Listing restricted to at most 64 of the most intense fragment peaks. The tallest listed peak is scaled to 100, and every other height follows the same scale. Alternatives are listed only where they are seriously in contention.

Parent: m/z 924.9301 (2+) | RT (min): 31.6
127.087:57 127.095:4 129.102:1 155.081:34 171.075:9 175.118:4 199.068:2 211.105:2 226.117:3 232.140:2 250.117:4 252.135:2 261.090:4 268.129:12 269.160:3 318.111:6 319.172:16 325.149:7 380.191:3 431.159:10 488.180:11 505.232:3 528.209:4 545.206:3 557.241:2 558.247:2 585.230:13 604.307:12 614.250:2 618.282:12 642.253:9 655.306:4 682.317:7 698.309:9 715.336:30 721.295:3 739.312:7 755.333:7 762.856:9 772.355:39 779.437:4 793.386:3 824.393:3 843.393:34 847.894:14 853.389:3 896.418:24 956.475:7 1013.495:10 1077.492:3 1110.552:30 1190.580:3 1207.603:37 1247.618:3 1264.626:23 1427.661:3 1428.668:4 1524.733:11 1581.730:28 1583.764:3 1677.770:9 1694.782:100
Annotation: 175.118 [y1 +R], 232.140 [y2 +G], 319.172 [y3 +S], 505.232 [y5 +GE], 618.282 [y6 +P[Oxidation]], 715.336 [y7 +P], 772.355 [y8 +G], 843.393 [y9 +A], 956.475 [y10 +L], 1013.495 [y11 +G], 1110.552 [y12 +P], 1207.603 [y13 +P], 604.307 [y13²⁺], 1264.626 [y14 +G], 762.856 [y16²⁺ +P[Oxidation]M[Oxidation]], 1581.730 [y17 +G], 1694.782 [y18 +P[Oxidation]], 847.894 [y18²⁺], 896.418 [y19²⁺ +P], 155.081 [b2 +GP], 268.129 [b3 +P[Oxidation]], 325.149 [b4 +G], 585.230 [b6 +P[Oxidation]M[Oxidation]], 642.253 [b7 +G], 739.312 [b8 +P], 1077.492 [b12], 698.309 [y7-NH3], 755.333 [y8-NH3], 1190.580 [y13-NH3], 1677.770 [y18-NH3], 250.117 [b3-H2O], 721.295 [b8-H2O], 127.087 [a2], 557.241 [a6], 171.075 [int(P[Oxidation]G)], 211.105 [int(PP[Oxidation])], 226.117 [int(AGP)], 252.135 [int(GPP)], 261.090 [int(P[Oxidation]M[Oxidation])], 318.111 [int(GP[Oxidation]M[Oxidation])], 431.159 [int(P[Oxidation]GP[Oxidation]M[Oxidation])], 488.180 [int(P[Oxidation]GP[Oxidation]M[Oxidation]G)], 528.209 [int(PP[Oxidation]GP[Oxidation]M[Oxidation])]
Top hit: GPP[Oxidation]GP[Oxidation]M[Oxidation]GPPGLAGPP[Oxidation]GESGR [0.90]
Chemical formula: C77H121N23O28S | Theoretical neutral mass: 1847.8472 Da | Mass error: -0.8 ppm | Bond coverage: 17 of 19 | Source protein: Collagen alpha-1(I) chain (COL1A1, P02452) | Protein positions: 995-1014 | Species: Homo sapiens

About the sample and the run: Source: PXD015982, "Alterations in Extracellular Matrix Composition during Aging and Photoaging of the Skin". Species: Homo sapiens. The study examines how intrinsic aging and photoaging change the proteomic composition of the human dermal extracellular matrix. Skin from six donors in two groups (likely young and aged) was sampled at the hip, the inner arm (sun-protected) and the forearm (sun-exposed). Each sample was split into sequential cellular, soluble ECM and insoluble ECM fractions, which were analysed separately. Recorded for this sample: material: skin, hip; extract: insoluble ECM fraction (CNBr digest). Protease used: trypsin. The data come from LTQ Orbitrap Velos.